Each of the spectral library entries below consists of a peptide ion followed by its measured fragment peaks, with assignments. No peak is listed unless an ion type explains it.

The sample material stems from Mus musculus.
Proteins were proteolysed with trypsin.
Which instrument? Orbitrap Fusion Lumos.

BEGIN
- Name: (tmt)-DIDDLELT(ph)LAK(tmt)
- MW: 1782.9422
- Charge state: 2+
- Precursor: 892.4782
# Ion m/z,abundance,label
230.170,171,intact tag
345.197,162,b1+
376.276,145,y1+
430.286,34,a2+
447.313,117,y2+
458.281,50,b2+
560.397,105,y3+
573.308,171,b3+
643.434,84,y4-H3PO4+
670.324,12,b4-H2O+
688.335,334,b4+
756.517,99,y5-H3PO4+
773.425,11,a5+
801.419,92,b5+
843.489,999,precursor-H3PO4++
885.560,52,y6-H3PO4+
902.466,34,a6+
912.450,10,b6-H2O+
930.461,188,b6+
998.643,113,y7-H3PO4+
1015.550,15,a7+
1043.545,63,b7+
1113.671,68,y8-H3PO4+
1126.582,127,b8-H3PO4+
1228.697,31,y9-H3PO4+
1239.666,37,b9-H3PO4+
1310.702,30,b10-H3PO4+
1341.778,25,y10-H3PO4+
END
P(correct): 0.99

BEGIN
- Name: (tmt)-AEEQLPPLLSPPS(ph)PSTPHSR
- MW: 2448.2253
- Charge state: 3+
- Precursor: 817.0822
# Ion m/z,abundance,label
157.097,47,internal-SP-CO
175.119,34,y1+
183.149,38,internal-LP-CO
185.092,28,internal-SP
195.113,28,internal-PP
211.144,36,internal-LP
230.170,82,intact tag
241.082,35,internal-EE-H2O
259.092,24,internal-EE
301.207,30,b1+
308.197,140,internal-LPP
362.111,84,internal-PPS(ph)
421.281,70,internal-LPPL
425.712,76,y8-H3PO4++
430.250,64,b2+
496.263,186,y4+
508.313,99,internal-PPLLS
522.765,90,y10-H3PO4++
523.227,26,y9++
559.292,154,b3+
562.748,24,y10-H2O++
571.753,194,y10++
597.310,60,y5+
659.356,103,a4+
687.351,740,b4+
772.440,157,a5+
776.417,41,y15-H3PO4++
776.919,59,y15-H3PO4++ iso1
781.395,310,y7+
800.435,999,b5+
850.416,94,y8-H3PO4+
897.487,48,b6+
947.468,258,y9-H3PO4+
1044.521,124,y10-H3PO4+
1045.444,32,y9+
1107.624,75,b8+
1131.553,117,y11-H3PO4+
1142.497,57,y10+
1220.708,24,b9+
1244.636,38,y12-H3PO4+
1307.741,24,b10+
1308.740,28,b10+ iso1
1454.772,32,y14-H3PO4+
END
P(correct): 0.99

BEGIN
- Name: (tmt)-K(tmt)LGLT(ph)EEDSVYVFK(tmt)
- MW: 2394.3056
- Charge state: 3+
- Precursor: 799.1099
# Ion m/z,abundance,label
136.075,109,immonium Y
230.170,367,intact tag
235.144,86,internal-VY-CO
263.139,42,internal-VY
294.217,99,b1++
350.759,55,b2++
376.275,425,y1+
379.270,182,b3++
435.812,165,b4++
477.331,470,b5-H3PO4++
523.344,999,y2+
541.852,242,b6-H3PO4++
587.428,121,b1+
606.374,186,b7-H3PO4++
622.412,565,y3+
663.887,809,b8-H3PO4++
700.512,51,b2+
707.403,717,b9-H3PO4++
712.875,82,b8++
747.386,109,b9-H2O++
756.937,374,b10-H3PO4++
757.438,454,b10-H3PO4++ iso1
757.532,58,b3+
766.449,414,precursor-H3PO4+++
785.475,831,y4+
796.919,80,b10-H2O++
838.468,198,b11-H3PO4++
838.970,283,b11-H3PO4++ iso1
870.617,60,b4+
884.544,136,y5+
888.002,78,b12-H3PO4++
888.504,92,b12-H3PO4++ iso1
953.653,55,b5-H3PO4+
971.575,216,y6+
1086.603,98,y7+
1344.686,48,y9+
END
P(correct): 0.99